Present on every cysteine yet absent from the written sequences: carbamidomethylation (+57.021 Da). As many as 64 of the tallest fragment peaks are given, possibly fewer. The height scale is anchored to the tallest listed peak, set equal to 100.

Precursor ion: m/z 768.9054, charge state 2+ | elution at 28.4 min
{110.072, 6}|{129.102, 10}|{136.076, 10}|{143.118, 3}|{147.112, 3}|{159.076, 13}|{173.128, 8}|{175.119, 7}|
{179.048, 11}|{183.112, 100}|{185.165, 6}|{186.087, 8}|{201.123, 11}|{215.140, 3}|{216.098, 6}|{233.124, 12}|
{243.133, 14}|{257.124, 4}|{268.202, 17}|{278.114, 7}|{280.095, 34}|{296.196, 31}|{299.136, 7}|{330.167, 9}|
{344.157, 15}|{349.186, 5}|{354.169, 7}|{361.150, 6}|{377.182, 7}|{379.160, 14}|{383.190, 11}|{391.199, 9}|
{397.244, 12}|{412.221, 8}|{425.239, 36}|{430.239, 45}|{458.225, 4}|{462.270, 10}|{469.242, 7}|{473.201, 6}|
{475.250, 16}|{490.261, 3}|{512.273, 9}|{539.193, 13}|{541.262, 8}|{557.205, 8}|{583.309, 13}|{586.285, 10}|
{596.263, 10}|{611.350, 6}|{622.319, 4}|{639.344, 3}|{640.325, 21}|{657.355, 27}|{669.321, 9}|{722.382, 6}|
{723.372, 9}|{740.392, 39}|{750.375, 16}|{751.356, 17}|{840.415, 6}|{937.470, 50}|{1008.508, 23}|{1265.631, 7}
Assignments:
ion	m/z
y1 +R	175.119
y4 +PAS	430.239
y8	840.415
y9 +P	937.470
y9^2+	469.242
y10 +A	1008.508
b2 +LS	201.123
b2-H2O	183.112
b4-H2O	412.221
b5-NH3	512.273
b6-NH3	583.309
a2	173.128
Best candidate: LSQTVAPPPTDPASR - high, 90%
Calculated monoisotopic mass: 1535.7944 Da; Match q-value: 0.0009; Protein's organism: Phaeodactylum tricornutum; Observed mass: 1535.796 Da

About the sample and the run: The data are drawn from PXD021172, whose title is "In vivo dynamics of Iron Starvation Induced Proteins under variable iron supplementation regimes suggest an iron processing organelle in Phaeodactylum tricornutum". The sample was sourced from Phaeodactylum tricornutum. Experimental condition: material: cells. Protein digestion was performed with trypsin. Spectra were acquired on Q Exactive Plus.